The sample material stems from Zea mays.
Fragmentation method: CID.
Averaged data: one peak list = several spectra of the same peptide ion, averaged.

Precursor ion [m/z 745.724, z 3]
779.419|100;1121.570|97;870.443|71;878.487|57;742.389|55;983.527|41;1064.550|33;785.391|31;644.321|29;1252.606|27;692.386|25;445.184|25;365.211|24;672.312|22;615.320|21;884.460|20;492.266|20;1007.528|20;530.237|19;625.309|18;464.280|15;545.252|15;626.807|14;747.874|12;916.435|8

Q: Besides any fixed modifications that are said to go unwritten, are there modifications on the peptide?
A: Modifications to report: none.

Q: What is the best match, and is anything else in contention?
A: VVSDELVQLMGGEVSDLVFAK
Posterior probability: 99%
Not ruled out: none

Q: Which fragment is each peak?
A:
365.211 y(3)
464.280 y(4)
692.386 y(6)
779.419 y(7)
878.487 y(8)
1007.528 y(9)
1064.550 y(10)
1121.570 y(11)
1252.606 y(12)
626.807 y(12)++
530.237 b(5)
742.389 b(7)
870.443 b(8)
983.527 b(9)
625.309 b(6)-H2O
445.184 int(SDEL)

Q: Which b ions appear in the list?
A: b5, b7, b8 and b9.